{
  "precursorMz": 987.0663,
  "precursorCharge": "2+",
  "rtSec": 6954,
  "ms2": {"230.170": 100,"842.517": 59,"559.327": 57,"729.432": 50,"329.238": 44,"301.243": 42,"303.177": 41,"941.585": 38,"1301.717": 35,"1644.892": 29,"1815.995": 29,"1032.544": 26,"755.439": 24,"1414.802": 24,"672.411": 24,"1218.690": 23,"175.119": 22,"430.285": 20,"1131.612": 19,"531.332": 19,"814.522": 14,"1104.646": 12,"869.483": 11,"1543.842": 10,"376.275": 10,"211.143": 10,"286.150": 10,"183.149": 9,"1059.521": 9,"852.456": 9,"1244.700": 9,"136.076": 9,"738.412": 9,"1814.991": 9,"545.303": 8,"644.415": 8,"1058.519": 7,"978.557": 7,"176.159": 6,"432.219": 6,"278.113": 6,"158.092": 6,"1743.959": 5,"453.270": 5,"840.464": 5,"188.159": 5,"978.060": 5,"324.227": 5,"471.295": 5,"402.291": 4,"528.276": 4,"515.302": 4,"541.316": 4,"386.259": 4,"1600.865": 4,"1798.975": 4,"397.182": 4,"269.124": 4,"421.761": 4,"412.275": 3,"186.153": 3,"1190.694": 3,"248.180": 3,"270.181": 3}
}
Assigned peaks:
mz,ion
136.076,immonium Y
158.092,y1-NH3
175.119,y1
183.149,int PI-CO
211.143,int PI
230.170,whole tag
270.181,int GLV
278.113,int YN
286.150,y2-NH3
301.243,a1
303.177,y2
324.227,int PIL
329.238,b1
402.291,a2
412.275,b2-H2O
430.285,b2
432.219,y3
453.270,int PILE
528.276,y4-NH3
531.332,a3
541.316,b3-H2O
545.303,y4
559.327,b3
644.415,a4
672.411,b4
729.432,b5
738.412,y6-NH3
755.439,y6
814.522,a6
842.517,b6
852.456,y7-NH3
869.483,y7
941.585,b7
978.060,parent-H2O 2+
978.557,parent-NH3 2+
1032.544,y8
1104.646,b8
1131.612,y9
1190.694,a9
1218.690,b9
1244.700,y10
1301.717,y11
1414.802,y12
1543.842,y13
1644.892,y14
Suggested sequence: [+229.1629]-VTELGLVYNPILEQR
Posterior probability: 99%
Other possibilities: none close
Chemical formula: C87[13C]4H150N21[15N]O26
Mass error: -0.8 ppm
Explained intensity: 88%
Protein's organism: Drosophila melanogaster
Measured neutral mass: 1972.118 Da
Order not fixed by the main ion series: P10-I11

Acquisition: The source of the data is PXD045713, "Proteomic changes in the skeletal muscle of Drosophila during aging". Sample from Drosophila melanogaster. Sample conditions: run type: fraction series; strain: w1118; material: thorax (skeletal muscle), male; mixed conditions: age 1 week and 8 weeks; fraction: 1. The digest was prepared with trypsin. Mass spectrometer Orbitrap Fusion, fragmentation HCD.